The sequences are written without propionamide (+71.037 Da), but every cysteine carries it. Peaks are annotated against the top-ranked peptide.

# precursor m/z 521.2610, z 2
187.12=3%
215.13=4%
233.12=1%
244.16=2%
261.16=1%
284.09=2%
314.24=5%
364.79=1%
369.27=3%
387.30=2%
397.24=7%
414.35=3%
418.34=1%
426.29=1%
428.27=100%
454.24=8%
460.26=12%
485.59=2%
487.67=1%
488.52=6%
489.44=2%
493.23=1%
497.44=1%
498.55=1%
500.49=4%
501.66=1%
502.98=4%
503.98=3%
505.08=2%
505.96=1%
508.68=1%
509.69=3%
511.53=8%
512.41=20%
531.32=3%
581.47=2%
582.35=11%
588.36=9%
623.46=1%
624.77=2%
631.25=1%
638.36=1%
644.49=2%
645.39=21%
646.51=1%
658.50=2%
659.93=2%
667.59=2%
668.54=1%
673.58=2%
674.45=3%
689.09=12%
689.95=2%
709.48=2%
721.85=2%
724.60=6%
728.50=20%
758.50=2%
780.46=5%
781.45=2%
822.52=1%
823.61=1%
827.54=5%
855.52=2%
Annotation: 187.12 = b2 | 215.13 = y2-NH3 | 284.09 = b3 | 369.27 = a4 | 397.24 = b4 | 428.27 = y9^2 | 454.24 = b5 | 460.26 = y4 | 512.41 = precursor-H2O^2 | 531.32 = y5 | 582.35 = b7 | 588.36 = y6 | 645.39 = y7 | 646.51 = y7 M+1
ID: ADPLGGAPMGR (prob. 99%)
Modifications: none
Bonds covered: 6 of 10
Measured neutral mass: 1040.507 Da

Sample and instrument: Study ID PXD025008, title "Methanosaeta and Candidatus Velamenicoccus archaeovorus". Sample details: run type: fraction series; organism: Methanosaeta and Candidatus Velamenicoccus archaeovorus (enrichment culture); material: cells; medium: methanogenic medium with limonene as carbon source; fraction: gel slice 10. Digested with trypsin. Spectra were recorded on LTQ Orbitrap Velos using CID fragmentation. Low-resolution MS/MS; allow 0.5 m/z on fragment masses.